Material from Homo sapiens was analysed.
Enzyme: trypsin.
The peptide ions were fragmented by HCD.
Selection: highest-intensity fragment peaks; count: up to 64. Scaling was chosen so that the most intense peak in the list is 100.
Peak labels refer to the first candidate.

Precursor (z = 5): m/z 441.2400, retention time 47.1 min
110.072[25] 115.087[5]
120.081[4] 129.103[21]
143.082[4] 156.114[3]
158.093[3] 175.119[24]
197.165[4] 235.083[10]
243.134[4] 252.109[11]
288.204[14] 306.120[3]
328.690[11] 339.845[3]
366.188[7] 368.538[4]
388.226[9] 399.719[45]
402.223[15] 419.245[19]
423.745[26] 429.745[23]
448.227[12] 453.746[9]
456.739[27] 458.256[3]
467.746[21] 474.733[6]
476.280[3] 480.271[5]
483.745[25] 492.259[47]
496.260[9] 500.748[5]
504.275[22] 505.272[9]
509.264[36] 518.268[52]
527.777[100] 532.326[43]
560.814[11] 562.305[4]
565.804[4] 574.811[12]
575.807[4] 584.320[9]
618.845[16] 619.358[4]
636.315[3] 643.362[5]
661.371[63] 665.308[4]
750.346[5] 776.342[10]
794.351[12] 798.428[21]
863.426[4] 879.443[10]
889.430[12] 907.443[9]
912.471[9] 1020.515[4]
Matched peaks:
y1 +R 175.119
y2 +L 288.204
y3 +M 419.245
y4 +L 532.326
y5 +E 661.371
y6 +H 798.428
y6^2 399.719
y7 +N 912.471
y7^2 456.739
y8^2 +A 492.259
y9^2 +A 527.777
y10^2 +L 584.320
b5^2 328.690
b6^2 +F 402.223
b7^2 +M 467.746
b8^2 +T 518.268
b9^2 +L 574.811
y1-NH3 158.093
y5-H2O 643.362
y7-NH3^2 448.227
y8-NH3^2 483.745
y10-NH3^2 575.807
b8-H2O^2 509.264
b9-H2O^2 565.804
internal AA-CO 115.087
internal AA 143.082
internal LE 243.134
internal NH 252.109
immonium H 110.072
immonium F 120.081
Peptide: KLEERFMTLAANHELMLR - highly likely
Bonds covered: 13 of 17
Protein: Coiled-coil domain-containing protein 89 (CCDC89, Q8N998)
Observed mass: 2201.164 Da